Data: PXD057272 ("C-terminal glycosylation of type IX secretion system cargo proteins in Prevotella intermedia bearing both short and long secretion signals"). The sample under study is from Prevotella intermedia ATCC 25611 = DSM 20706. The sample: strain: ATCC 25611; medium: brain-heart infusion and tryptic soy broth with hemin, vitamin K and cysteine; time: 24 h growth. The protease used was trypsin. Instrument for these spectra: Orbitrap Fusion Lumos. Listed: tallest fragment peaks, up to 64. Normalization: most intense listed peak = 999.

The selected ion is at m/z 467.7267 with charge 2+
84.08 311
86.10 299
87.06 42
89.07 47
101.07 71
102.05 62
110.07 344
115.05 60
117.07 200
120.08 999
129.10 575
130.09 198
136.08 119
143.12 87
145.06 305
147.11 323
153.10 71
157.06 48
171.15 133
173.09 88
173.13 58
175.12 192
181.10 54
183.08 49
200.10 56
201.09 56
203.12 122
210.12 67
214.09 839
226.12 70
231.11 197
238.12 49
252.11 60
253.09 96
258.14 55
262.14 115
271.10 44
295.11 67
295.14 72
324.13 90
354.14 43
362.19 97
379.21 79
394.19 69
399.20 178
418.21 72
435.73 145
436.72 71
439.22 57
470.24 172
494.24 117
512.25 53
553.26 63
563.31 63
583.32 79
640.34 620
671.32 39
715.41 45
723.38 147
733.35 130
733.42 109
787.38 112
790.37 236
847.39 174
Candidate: FM(ox)GLAHDK
How sure: 99%
Chemical formula: C41H63N11O12S
Precursor mass error: +1.1 ppm
Cleavages seen: 7 of 7
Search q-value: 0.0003
Marked peaks:
84.08 311 imm K-NH3
86.10 299 imm L/I
87.06 42 none
89.07 47 none
101.07 71 none
102.05 62 none
110.07 344 imm H
115.05 60 none
117.07 200 none
120.08 999 imm F
129.10 575 y1-H2O
130.09 198 y1-NH3
136.08 119 none
143.12 87 none
145.06 305 none
147.11 323 y1
153.10 71 none
157.06 48 none
171.15 133 none
173.09 88 none
173.13 58 none
175.12 192 none
181.10 54 none
183.08 49 none
200.10 56 none
201.09 56 none
203.12 122 none
210.12 67 none
214.09 839 none
226.12 70 none
231.11 197 b2-CH4SO
238.12 49 none
252.11 60 none
253.09 96 none
258.14 55 none
262.14 115 y2
271.10 44 none
295.11 67 b2
295.14 72 none
324.13 90 int. AHD
354.14 43 none
362.19 97 y7-CH4SO(2+)
379.21 79 int. GLAH
394.19 69 y7(2+)
399.20 178 y3
418.21 72 none
435.73 145 parent-CH4SO(2+)
436.72 71 none
439.22 57 none
470.24 172 y4
494.24 117 none
512.25 53 none
553.26 63 none
563.31 63 none
583.32 79 y5
640.34 620 y6
671.32 39 none
715.41 45 none
723.38 147 y7-CH4SO
733.35 130 none
733.42 109 none
787.38 112 y7
790.37 236 none
847.39 174 none